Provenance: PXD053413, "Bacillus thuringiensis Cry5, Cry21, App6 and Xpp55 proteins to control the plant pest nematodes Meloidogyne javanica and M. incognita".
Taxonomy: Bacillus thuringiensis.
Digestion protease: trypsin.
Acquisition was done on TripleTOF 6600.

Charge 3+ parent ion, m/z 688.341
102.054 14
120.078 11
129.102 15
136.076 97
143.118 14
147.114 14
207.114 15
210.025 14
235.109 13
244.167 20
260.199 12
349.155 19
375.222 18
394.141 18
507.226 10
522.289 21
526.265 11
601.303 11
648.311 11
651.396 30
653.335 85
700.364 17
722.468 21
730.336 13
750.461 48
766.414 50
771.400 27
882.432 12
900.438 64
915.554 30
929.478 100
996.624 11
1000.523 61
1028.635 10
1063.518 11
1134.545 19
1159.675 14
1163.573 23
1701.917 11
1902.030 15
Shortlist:
#1 AVDKNTAAEYAYIMFDLK - confident
PTMs: none
Chemical formula: C94H143N21O29S
Matched intensity: 72%
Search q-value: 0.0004
Observed mass: 2062.001 Da
Peak assignments:
| m/z | ion |
|---|---|
| 102.054 | immonium E |
| 120.078 | immonium F |
| 129.102 | y1-H2O+ |
| 136.076 | immonium Y |
| 143.118 | a2+ |
| 147.114 | y1+ |
| 207.114 | int. YA-CO |
| 235.109 | int. YA |
| 260.199 | y2+ |
| 375.222 | y3+ |
| 394.141 | int. MFD |
| 507.226 | int. IMFD |
| 522.289 | y4+ |
| 653.335 | y5+ |
| 700.364 | b7+ |
| 766.414 | y6+ |
| 771.400 | b8+ |
| 882.432 | b9-H2O+ |
| 900.438 | b9+ |
| 929.478 | y7+ |
| 1000.523 | y8+ |
| 1063.518 | b10+ |
| 1134.545 | b11+ |
| 1163.573 | y9+ |